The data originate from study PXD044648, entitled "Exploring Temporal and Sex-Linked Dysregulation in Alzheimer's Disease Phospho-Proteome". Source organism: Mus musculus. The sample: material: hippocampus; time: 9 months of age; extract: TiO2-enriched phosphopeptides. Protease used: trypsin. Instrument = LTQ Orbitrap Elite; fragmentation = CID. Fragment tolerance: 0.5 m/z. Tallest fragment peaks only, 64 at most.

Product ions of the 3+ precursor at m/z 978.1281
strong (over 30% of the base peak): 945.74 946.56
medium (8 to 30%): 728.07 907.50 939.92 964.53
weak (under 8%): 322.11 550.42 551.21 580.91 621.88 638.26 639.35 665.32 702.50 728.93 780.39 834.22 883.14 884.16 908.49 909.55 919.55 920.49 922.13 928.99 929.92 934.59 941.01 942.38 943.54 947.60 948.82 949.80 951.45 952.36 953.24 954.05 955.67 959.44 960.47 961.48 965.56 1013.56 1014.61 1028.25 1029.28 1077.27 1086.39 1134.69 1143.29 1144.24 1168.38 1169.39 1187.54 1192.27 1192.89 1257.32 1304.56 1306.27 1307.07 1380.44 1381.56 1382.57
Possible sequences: {"VARPQILEPRPQS[Phospho]PDLC[Carbamidomethyl]DDDVEFR": "very strong, 99%"}
Error: +1.3 ppm | Explained intensity: 58% | Bond coverage: 8 of 23 | Organism: Mus musculus | Observed mass: 2931.362 Da | Order not fixed by the main ion series: V1-E8, P9-R10, P11-S13, P14-D15, C17-D18, V21-E22, F23-R24
Peak assignments: 945.74: prec-H3PO4+++, 728.07: b13-H3PO4++, 964.53: y16-H3PO4++, 907.50: b8, 939.92: b16++, 908.49: b8 isotope, 1013.56: y16++, 1380.44: y11, 883.14: b15++, 834.22: b15-H3PO4++, 580.91: b10++, 1168.38: y9, 550.42: y4, 780.39: y6, 1028.25: b18-H3PO4++, 1306.27: b22++, 1169.39: y9 isotope